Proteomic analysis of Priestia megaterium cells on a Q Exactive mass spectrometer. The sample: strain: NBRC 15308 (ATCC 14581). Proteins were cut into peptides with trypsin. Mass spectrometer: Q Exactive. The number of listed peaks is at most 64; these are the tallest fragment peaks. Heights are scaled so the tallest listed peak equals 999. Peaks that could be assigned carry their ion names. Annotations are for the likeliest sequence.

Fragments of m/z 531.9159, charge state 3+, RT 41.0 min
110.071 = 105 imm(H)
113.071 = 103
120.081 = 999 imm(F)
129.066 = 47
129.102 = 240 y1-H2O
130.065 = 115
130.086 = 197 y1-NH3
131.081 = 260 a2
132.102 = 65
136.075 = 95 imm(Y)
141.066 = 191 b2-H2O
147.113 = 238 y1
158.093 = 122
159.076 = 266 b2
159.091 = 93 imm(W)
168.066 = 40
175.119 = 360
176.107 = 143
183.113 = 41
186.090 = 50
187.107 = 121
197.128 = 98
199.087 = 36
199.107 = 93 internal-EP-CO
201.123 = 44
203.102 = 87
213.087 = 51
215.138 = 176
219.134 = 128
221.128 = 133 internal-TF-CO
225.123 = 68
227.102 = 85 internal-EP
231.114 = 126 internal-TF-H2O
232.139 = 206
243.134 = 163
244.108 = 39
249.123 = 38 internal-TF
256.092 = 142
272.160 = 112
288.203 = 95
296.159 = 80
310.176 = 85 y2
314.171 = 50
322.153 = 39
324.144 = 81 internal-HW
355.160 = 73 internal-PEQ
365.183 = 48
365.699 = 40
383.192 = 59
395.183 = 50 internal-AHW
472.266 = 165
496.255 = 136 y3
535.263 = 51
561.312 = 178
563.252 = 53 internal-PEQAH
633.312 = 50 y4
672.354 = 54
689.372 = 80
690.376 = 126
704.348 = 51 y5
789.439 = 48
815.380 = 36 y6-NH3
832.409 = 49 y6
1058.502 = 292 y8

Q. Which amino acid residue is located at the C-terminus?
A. Lysine (K)

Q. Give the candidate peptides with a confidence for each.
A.
1. GTFTEPEQAHWYK (99%)

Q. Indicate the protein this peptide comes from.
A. Cell wall-associated protease (wprA, A0A0B6AKP5), residues 49 to 61.

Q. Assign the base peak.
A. m/z 120.081 is labelled imm(F), which refers to the immonium ion of phenylalanine.

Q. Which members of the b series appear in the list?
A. b2.